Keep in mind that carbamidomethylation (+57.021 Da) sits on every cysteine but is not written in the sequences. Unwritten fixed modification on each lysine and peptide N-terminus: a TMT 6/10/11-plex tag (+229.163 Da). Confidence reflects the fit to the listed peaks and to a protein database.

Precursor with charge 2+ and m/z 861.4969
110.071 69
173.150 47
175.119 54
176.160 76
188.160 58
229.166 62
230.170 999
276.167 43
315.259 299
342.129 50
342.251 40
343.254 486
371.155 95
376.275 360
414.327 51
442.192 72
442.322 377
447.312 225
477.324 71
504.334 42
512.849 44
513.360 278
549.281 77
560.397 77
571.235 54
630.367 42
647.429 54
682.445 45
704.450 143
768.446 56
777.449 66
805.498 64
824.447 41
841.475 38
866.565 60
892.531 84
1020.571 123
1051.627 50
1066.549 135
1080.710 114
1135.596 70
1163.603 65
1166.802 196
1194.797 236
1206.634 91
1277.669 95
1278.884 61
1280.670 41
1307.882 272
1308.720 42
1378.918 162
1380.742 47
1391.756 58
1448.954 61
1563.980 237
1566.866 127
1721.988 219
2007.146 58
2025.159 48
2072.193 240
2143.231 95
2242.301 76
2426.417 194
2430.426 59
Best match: IVSTSLDCLQK, 0.99
Modified residues: only the fixed ones; Chemical formula: C69[13C]8H134N16[15N]2O23S; Explained intensity: 36%; Protein: Brefeldin A-inhibited guanine nucleotide-exchange protein 1 (ARFGEF1, Q9Y6D6); Position in protein: 95-105
Peak identities: whole tag = 230.170; a1 = 315.259; b1 = 343.254; y1 = 376.275; a2 = 414.327; b2 = 442.322; y2 = 504.334; y4 = 777.449; y9 = 1280.670; parent = 1721.988

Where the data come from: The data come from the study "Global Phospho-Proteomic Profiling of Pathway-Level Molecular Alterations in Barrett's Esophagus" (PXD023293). The sample comes from Homo sapiens. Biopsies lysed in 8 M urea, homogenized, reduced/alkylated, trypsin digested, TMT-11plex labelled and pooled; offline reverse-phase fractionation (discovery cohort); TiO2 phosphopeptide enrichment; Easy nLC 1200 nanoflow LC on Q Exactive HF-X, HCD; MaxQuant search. Cleavage enzyme: trypsin. Instrument used: Q Exactive HF-X. Multiply charged fragments may be listed at their singly charged m/z, since the data were charge-deconvoluted.